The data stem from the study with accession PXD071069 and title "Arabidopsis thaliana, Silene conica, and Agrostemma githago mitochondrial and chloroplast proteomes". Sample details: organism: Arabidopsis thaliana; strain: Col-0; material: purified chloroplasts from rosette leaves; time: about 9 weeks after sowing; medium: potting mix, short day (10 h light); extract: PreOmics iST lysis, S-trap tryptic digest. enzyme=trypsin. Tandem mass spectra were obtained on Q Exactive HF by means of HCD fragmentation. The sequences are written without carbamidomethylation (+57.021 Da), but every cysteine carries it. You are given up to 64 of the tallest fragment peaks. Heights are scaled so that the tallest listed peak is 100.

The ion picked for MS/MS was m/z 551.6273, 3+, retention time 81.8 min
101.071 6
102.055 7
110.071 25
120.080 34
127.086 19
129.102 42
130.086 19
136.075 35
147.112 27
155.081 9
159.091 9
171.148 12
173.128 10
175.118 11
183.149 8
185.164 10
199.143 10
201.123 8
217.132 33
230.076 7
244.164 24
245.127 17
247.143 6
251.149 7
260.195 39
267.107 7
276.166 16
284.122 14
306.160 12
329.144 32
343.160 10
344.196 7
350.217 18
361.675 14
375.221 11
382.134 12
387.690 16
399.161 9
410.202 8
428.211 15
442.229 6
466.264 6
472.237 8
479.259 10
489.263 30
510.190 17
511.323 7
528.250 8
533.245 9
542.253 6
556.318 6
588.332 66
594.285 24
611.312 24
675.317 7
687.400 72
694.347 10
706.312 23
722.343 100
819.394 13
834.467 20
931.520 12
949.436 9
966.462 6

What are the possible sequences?
VIHEDQPFVVNDLK (very strong, 99%)

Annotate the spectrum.
101.071	Q immonium
102.055	E immonium
110.071	H immonium
120.080	F immonium
129.102	y1-H2O
130.086	y1-NH3
147.112	y1
171.148	internal VV-CO
185.164	a2
199.143	internal VV
217.132	internal PF-CO
230.076	internal ND
245.127	internal PF
247.143	internal FV
251.149	internal IH
260.195	y2
267.107	internal HE
329.144	internal VND
343.160	internal NDL
344.196	internal PFV
350.217	b3
361.675	b6²⁺
375.221	y3
382.134	internal HED
410.202	b7²⁺
428.211	internal VVND
442.229	internal VNDL
466.264	y8²⁺
472.237	y4-NH3
479.259	b4
489.263	y4
510.190	internal HEDQ
588.332	y5
594.285	b5
687.400	y6
694.347	a6
722.343	b6
819.394	b7
834.467	y7
931.520	y8
949.436	b8-NH3
966.462	b8

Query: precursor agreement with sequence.
From the calculated m/z, 551.6263, an error of +1.9 ppm follows.

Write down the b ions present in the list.
b3, b4, b5, b6, b7 and b8.

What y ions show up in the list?
y1, y2, y3, y4, y5, y6, y7 and y8.

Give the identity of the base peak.
The signal at m/z 722.343 corresponds to b6, namely the first 6 residues (VIHEDQ), charge 1+.